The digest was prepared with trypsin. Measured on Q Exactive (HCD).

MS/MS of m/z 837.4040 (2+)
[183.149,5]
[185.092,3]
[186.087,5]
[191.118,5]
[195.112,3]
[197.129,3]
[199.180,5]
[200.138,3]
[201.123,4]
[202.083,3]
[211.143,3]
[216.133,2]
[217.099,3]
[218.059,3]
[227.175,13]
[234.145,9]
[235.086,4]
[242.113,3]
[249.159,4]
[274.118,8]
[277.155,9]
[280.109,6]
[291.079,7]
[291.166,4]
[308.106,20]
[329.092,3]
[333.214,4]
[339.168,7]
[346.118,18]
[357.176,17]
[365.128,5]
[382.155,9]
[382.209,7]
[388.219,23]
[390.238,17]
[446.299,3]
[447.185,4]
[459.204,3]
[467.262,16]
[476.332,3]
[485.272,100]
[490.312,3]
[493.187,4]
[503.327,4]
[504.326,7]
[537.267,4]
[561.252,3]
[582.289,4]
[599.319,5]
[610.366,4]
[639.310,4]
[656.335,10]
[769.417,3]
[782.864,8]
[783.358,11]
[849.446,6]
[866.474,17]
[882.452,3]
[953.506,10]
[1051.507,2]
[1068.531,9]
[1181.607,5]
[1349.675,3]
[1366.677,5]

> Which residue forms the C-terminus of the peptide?
Lysine [K].

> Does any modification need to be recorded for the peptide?
Yes, list carbamidomethylation on C2.

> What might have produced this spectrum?
FC(cam)GQLDSPLGNPPGSK (secure, 99%)

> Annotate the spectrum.
y2 +SK 234.145; y3 +G 291.166; y4 +P 388.219; y5 +P 485.272; y6 +N 599.319; y7 +G 656.335; y8 +L 769.417; y9 +P 866.474; y10 +S 953.506; y11 +D 1068.531; y12 +L 1181.607; b2 +FC(cam) 308.106; b3 +G 365.128; b4 +Q 493.187; y2-18 216.133; y5-18 467.262; y6-17 582.289; y7-17 639.310; y9-17 849.446; y11-17 1051.507; y14-17 1349.675; a2 280.109; internal PL-28 183.149; internal SP 185.092; internal GQ 186.087; internal PP 195.112; internal PL 211.143; internal C(cam)G 218.059; internal PGS 242.113; internal PPGS 339.168; internal C(cam)GQ 346.118; internal QLD 357.176; internal PLGN 382.209; internal C(cam)GQL 459.204